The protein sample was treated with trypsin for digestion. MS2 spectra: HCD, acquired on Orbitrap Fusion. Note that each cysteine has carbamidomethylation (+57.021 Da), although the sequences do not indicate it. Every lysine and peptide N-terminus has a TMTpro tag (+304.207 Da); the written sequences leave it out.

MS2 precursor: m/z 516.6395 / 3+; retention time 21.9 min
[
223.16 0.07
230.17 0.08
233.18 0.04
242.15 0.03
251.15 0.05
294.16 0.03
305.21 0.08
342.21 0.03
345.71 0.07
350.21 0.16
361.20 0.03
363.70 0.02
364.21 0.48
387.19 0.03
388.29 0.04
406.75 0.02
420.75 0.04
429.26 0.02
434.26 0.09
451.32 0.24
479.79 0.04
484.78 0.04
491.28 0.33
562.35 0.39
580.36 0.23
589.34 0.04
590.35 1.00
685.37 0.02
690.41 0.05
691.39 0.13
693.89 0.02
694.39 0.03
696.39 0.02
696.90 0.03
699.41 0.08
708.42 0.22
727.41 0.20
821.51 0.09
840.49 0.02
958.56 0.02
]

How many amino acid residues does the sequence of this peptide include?
8 residues long.

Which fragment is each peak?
{"451.32": "y1+ +K", "580.36": "y2+ +E", "708.42": "y3+ +Q", "821.51": "y4+ +I", "958.56": "y5+ +H", "479.79": "y5++", "434.26": "b1+ +E", "491.28": "b2+ +G", "590.35": "b3+ +V", "727.41": "b4+ +H", "364.21": "b4++", "840.49": "b5+ +I", "420.75": "b5++", "484.78": "b6++ +Q", "690.41": "y3-H2O+", "691.39": "y3-NH3+", "345.71": "y3-H2O++", "562.35": "a3+", "699.41": "a4+", "223.16": "int(HI-CO)", "242.15": "int(IQ)", "251.15": "int(HI)", "294.16": "int(GVH)", "305.21": "cleaved tag"}

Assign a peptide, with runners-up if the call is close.
#1 EGVHIQEK: 0.99

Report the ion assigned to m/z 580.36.
m/z 580.36 is y2+: the last 2 residues (EK), charge 1+.